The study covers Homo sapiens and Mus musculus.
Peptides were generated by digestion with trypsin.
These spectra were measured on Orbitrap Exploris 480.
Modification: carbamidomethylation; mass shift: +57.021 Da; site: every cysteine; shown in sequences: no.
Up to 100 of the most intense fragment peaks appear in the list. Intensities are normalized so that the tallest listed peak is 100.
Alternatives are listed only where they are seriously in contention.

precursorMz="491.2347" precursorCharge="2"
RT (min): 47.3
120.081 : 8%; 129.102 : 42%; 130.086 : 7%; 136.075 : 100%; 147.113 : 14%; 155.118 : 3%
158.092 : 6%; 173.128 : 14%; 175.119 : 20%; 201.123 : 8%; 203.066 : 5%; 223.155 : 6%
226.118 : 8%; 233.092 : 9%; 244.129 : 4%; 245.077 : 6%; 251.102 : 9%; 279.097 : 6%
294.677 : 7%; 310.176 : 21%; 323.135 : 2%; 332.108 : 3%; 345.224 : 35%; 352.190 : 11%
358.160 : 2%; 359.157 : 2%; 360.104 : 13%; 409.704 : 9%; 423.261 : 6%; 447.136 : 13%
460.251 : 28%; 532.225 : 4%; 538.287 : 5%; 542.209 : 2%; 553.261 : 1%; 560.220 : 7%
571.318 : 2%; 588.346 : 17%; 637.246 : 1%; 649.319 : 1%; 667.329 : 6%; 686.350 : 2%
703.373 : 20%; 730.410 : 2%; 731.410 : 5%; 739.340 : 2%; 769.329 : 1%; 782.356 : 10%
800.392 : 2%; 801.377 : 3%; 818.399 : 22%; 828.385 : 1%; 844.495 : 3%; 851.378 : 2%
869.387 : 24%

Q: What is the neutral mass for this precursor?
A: 980.455 Da, where the mass equals 2 times (m/z − 1.00728).

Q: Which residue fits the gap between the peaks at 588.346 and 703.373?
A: The separation is 115.027, consistent with aspartate (D) at residue mass 115.027.

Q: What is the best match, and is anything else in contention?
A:
  YDDKDGLR (prob. 99%)

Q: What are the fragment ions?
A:
* 136.075 = immonium Y
* 158.092 = y1-NH3
* 175.119 = y1
* 244.129 = internal-DK
* 251.102 = a2
* 279.097 = b2
* 294.677 = y5^2+
* 345.224 = y3
* 352.190 = y6^2+
* 359.157 = internal-DDK
* 409.704 = y7^2+
* 460.251 = y4
* 571.318 = y5-NH3
* 588.346 = y5
* 637.246 = b5
* 686.350 = y6-NH3
* 703.373 = y6
* 800.392 = y7-H2O
* 801.377 = y7-NH3
* 818.399 = y7

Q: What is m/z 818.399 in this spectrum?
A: The ion at m/z 818.399 is y7, corresponding to the last 7 residues (DDKDGLR), charge 1+.

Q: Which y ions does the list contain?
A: y1, y3, y4, y5, y6 and y7.

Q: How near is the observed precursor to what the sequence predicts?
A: Referenced to the computed m/z of 491.2354, the error is -1.5 ppm.